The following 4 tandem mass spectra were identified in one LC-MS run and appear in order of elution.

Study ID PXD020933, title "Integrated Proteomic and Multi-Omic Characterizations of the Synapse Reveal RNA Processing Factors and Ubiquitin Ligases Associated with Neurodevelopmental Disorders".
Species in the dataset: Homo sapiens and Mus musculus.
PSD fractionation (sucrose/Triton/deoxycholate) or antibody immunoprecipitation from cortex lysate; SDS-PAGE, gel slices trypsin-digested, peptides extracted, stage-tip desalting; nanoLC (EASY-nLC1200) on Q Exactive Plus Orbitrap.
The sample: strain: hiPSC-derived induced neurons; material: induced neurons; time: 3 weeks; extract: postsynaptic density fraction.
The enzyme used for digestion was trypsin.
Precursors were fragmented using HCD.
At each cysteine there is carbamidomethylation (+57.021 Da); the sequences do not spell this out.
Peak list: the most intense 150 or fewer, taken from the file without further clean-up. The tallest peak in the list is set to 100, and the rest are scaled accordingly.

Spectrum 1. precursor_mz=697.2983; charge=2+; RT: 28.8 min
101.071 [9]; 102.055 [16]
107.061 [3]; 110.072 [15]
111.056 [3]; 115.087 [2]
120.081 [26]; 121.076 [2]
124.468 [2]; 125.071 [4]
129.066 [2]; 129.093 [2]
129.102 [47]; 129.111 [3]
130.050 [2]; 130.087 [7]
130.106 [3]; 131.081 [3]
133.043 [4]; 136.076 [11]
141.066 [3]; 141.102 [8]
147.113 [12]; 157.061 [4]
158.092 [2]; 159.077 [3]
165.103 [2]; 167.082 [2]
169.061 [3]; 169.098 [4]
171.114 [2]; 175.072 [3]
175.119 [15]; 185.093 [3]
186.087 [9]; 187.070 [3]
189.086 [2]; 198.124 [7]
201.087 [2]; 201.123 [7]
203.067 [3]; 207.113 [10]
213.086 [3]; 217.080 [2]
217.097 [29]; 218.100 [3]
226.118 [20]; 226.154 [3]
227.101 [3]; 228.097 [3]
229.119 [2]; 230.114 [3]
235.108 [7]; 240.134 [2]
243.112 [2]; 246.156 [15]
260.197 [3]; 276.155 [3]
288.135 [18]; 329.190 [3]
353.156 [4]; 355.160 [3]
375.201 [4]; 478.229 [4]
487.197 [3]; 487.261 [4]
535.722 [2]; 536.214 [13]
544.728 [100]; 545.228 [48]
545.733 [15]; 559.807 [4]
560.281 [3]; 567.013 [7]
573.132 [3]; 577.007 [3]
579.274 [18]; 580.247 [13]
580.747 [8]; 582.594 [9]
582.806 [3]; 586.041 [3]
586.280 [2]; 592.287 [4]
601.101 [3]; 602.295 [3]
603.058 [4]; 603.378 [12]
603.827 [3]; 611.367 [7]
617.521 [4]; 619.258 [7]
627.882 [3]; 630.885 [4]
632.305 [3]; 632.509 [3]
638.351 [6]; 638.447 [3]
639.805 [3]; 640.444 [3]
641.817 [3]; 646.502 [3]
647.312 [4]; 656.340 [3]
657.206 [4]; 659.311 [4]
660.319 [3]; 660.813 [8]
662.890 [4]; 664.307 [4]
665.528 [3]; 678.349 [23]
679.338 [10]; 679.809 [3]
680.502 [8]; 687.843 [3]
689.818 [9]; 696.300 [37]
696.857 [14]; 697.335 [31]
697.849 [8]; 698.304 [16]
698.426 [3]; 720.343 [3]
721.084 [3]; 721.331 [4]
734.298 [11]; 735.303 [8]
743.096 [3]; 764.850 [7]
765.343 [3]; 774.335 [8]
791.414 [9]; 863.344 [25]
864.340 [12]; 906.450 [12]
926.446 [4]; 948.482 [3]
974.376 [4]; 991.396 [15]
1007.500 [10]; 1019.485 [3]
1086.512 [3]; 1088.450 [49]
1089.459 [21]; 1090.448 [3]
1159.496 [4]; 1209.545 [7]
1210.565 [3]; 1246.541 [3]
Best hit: FSAPQEDEDEAR
How sure: secure, 99%
Formula: C57H84N16O25
Species: Homo sapiens
Matched peaks: Imm-Q (101.071), Imm-E (102.055), Imm-F (120.081), internal SA-CO (131.081), internal SA-H2O (141.066), internal AP-CO (141.102), y1-NH3 (158.092), internal SA (159.077), internal AP (169.098), y1 (175.119), internal PQ-CO (198.124), internal EA (201.087), a2 (207.113), b2-H2O (217.097), b2-H2O 13C (218.100), internal PQ (226.118), b2 (235.108), y2 (246.156), b3-H2O (288.135), internal PQE (355.160), y3 (375.201), y8-H2O++ (487.197), y9-H2O++ (535.722), y9-NH3++ (536.214), y9++ (544.728), y9++ 13C (545.228), y9++ 13C2 (545.733), y10++ (580.247), y10++ 13C (580.747), y6 (734.298), y6 13C (735.303), y7 (863.344), y7 13C (864.340), y8-NH3 (974.376), y8 (991.396), y9 (1088.450), y9 13C (1089.459), y10 (1159.496)

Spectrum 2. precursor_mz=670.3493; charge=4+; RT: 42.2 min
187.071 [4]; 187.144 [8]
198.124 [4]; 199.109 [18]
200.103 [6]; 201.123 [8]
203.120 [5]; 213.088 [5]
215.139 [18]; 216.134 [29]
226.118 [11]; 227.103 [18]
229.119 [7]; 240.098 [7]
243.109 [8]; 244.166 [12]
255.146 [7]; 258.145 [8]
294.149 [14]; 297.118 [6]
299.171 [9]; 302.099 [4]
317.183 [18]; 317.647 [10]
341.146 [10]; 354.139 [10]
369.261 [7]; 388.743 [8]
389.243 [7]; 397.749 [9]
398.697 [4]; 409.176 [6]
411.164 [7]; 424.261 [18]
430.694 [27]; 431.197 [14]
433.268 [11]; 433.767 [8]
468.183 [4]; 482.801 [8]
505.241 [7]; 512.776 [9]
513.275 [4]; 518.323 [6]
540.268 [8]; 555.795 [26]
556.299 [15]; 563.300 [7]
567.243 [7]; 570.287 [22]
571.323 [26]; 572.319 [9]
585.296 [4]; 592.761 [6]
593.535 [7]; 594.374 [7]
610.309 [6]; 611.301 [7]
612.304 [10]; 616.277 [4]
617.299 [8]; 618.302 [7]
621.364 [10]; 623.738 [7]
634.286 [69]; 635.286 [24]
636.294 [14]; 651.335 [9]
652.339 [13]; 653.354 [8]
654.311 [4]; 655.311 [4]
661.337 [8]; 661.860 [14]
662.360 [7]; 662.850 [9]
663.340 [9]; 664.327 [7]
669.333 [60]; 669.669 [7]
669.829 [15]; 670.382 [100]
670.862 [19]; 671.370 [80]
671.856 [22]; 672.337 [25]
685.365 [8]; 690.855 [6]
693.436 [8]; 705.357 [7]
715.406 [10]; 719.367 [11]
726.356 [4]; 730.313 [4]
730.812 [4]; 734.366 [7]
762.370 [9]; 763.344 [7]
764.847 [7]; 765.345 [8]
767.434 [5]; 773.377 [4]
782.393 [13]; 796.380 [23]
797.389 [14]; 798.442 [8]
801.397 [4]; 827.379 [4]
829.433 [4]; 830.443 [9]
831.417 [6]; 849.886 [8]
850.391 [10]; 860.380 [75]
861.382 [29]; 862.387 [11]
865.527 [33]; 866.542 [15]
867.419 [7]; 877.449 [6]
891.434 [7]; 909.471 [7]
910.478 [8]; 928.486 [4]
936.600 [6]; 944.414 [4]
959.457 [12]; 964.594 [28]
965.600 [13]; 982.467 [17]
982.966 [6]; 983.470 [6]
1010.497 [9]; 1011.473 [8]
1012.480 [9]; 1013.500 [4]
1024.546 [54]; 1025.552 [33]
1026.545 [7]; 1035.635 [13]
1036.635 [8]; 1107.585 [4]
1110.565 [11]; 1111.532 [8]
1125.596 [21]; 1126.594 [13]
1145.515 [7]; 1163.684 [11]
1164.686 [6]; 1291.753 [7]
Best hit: VLRPQVTAVAQQNQGEVPEPQDM[Oxidation]K
How sure: probable, 90%
Formula: C113H188N34O39S
Species: Homo sapiens
Matched peaks: y2 (294.149), internal VAQ (299.171), y5++ (317.647), internal PQD (341.146), b3 (369.261), b7-H2O++ (388.743), b7-H2O++ 13C (389.243), b7++ (397.749), y7-CH4SO++ (398.697), y3 (409.176), b8-H2O++ (424.261), y7++ (430.694), y7++ 13C (431.197), b8++ (433.268), b8++ 13C (433.767), b9++ (482.801), b10++ (518.323), internal PEPQD (567.243), y5-CH4SO (570.287), b5 (594.374), y5-H2O (616.277), y5 (634.286), y5 13C (635.286), y5 13C2 (636.294), b6 (693.436), b14++ (767.434), y7-CH4SO (796.380), y7-CH4SO 13C (797.389), y7 (860.380), y7 13C (861.382), y7 13C2 (862.387), b8 (865.527), a9 (936.600), y8 (959.457), b9 (964.594), b9 13C (965.600), b10 (1035.635), b10 13C (1036.635), y10 (1145.515), b11 (1163.684), b11 13C (1164.686), b12 (1291.753)

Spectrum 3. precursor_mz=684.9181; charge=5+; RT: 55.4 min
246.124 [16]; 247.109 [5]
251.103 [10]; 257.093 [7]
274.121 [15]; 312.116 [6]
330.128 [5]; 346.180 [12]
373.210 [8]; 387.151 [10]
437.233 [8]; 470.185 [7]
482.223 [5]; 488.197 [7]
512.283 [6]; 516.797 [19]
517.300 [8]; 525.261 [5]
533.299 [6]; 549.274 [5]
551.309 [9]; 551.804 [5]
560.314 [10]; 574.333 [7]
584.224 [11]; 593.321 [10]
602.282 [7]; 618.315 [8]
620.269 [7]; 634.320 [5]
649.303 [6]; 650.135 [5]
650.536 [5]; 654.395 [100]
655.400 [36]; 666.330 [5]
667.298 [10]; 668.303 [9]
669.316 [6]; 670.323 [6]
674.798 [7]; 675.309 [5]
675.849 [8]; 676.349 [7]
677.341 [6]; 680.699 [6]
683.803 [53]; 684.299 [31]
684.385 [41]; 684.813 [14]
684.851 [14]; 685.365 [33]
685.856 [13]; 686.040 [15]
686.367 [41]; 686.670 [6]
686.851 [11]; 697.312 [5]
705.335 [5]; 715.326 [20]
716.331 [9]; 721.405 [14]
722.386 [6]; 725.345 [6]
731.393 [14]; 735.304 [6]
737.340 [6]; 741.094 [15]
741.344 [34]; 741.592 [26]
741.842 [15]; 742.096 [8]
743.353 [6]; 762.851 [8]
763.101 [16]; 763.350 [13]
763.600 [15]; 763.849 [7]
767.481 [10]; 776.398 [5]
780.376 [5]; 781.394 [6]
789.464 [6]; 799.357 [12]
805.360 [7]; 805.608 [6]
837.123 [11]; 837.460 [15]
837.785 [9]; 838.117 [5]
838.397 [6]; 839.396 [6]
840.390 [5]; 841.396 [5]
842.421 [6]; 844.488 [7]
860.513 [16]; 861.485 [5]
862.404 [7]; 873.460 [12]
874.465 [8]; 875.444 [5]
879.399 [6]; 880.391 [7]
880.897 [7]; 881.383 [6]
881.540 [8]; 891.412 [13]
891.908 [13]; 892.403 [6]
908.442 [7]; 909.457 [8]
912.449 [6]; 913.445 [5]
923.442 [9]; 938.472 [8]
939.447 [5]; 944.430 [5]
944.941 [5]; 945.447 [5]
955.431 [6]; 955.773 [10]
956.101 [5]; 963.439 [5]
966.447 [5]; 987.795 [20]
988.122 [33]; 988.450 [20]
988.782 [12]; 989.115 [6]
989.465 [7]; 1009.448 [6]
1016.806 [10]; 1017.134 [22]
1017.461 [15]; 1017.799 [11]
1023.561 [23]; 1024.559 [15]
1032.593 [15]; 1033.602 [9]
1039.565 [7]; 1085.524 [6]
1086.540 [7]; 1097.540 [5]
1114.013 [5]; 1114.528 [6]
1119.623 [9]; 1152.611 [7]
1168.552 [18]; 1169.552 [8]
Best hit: VSWSPAEDHNAPIEKYDIEFEDKEM[Oxidation]APEK
How sure: probable, 90%
Formula: C151H222N36O53S
Species: Homo sapiens
Matched peaks: y3 (373.210), y8++ (482.223), y10++ (620.269), y12++ (741.344), y12++ 13C (741.842), y14++ (880.391), y14++ 13C (880.897), y15++ (944.430), y24+++ (955.431), y24+++ 13C (955.773), y24+++ 13C2 (956.101), y8 (963.439), y25+++ (987.795), y25+++ 13C (988.122), y25+++ 13C2 (988.450), y25+++ 13C3 (988.782), b9 (1009.448), b26+++ (1016.806), b26+++ 13C (1017.134), b26+++ 13C2 (1017.461), b26+++ 13C3 (1017.799), y18++ (1114.013)

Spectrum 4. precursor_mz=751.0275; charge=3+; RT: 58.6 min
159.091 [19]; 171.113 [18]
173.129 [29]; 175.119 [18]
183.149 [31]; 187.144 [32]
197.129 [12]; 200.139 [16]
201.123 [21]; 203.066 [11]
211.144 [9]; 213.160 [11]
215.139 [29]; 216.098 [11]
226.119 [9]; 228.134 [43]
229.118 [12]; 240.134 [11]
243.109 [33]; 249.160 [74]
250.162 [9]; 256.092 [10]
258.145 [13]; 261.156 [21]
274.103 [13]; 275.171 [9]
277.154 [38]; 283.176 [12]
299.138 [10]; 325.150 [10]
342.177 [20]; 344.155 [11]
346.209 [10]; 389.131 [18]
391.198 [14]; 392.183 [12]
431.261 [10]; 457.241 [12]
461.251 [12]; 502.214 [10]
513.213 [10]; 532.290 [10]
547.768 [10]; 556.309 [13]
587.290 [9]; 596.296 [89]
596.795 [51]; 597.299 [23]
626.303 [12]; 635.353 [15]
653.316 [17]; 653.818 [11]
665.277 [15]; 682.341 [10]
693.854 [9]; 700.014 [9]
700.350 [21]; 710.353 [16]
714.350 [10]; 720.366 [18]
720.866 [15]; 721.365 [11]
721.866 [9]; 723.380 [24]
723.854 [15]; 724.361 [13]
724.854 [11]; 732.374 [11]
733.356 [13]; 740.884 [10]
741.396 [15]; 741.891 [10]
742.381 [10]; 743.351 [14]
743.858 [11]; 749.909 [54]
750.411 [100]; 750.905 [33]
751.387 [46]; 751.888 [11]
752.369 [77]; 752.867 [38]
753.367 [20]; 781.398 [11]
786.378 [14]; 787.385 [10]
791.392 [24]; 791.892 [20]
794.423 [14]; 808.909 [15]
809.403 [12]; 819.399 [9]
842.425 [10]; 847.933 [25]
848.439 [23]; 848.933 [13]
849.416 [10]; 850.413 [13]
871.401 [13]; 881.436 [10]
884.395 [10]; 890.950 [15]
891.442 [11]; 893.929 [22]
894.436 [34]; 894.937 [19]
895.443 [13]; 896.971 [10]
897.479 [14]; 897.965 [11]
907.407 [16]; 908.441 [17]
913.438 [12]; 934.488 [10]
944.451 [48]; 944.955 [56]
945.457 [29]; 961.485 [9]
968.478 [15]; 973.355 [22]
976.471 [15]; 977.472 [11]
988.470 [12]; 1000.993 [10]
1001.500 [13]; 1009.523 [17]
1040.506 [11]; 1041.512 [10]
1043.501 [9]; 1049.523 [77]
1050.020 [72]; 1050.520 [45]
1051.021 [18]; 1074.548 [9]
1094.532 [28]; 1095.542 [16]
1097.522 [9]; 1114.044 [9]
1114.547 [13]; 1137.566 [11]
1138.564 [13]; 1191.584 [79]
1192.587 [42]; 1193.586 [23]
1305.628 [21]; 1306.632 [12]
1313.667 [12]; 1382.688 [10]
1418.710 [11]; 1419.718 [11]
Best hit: GASGYPGAERNLLEYSYFEK
How sure: probable, 90%
Formula: C102H147N25O33
Species: Homo sapiens
Matched peaks: b3 (216.098), y2-H2O (258.145), y9++ (596.296), y9++ 13C (596.795), y9++ 13C2 (597.299), y10++ (653.316), y10++ 13C (653.818), y15++ (908.441), y19++ (1097.522), y9 (1191.584), y9 13C (1192.587), y9 13C2 (1193.586), y10 (1305.628), y10 13C (1306.632)